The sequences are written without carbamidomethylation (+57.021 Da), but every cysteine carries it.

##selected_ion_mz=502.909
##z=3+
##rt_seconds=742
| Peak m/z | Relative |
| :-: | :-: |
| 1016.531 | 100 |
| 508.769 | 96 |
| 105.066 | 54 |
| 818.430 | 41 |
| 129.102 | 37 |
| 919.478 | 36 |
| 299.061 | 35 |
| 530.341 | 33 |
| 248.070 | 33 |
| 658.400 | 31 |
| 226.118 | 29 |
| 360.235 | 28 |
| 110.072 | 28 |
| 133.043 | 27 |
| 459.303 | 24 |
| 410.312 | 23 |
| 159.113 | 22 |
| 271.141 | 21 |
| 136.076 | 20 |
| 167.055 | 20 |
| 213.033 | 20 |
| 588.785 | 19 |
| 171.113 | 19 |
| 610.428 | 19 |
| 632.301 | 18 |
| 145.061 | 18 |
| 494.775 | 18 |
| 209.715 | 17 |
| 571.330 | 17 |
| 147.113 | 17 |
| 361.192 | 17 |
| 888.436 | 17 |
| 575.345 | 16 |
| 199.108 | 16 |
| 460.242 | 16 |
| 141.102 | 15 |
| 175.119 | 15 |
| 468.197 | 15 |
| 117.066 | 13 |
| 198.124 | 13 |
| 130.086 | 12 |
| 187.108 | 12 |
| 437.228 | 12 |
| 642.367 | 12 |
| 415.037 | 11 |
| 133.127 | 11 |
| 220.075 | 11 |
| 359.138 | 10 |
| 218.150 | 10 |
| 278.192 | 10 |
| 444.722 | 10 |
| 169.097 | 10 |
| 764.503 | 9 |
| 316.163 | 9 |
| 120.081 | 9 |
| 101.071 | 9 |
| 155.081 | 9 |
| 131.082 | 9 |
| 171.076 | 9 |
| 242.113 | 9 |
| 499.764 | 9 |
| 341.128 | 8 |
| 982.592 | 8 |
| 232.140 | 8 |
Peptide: GSVSCPTCQAVGRK
How sure: 99%
Modified residues: only the fixed ones | Share of listed intensity explained: 58% | Source protein: Zinc finger protein 512 (ZNF512, Q96ME7) | Precursor neutral mass: 1505.705 Da | Order not fixed by the main ion series: G1-S2, G12-R13
Ion assignments: 147.11 y_1; 360.24 y_3; 459.30 y_4; 530.34 y_5; 658.40 y_6; 818.43 y_7; 919.48 y_8; 460.24 y_8++; 1016.53 y_9; 508.77 y_9++; 588.79 y_10++; 632.30 y_11++; 145.06 b_2; 129.10 y_1-H2O; 130.09 y_1-NH3; 499.76 y_9-H2O++; 226.12 b_3-H2O; 117.07 a_2; 159.11 internal-SV-CO; 169.10 internal-SV-H2O; 171.11 internal-AV; 187.11 internal-SV; 199.11 internal-PT; 220.08 internal-SC-CO; 248.07 internal-SC; 341.13 internal-CPT-H2O; 359.14 internal-CPT; 101.07 imm. Q; 133.04 imm. C(cam)

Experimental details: This sample is of Homo sapiens origin. Sample conditions: material: T lymphocyte nuclei; silac mix: resting vs IL-2 stimulated 5 min. The protease here was trypsin. The spectra were recorded with HCD fragmentation.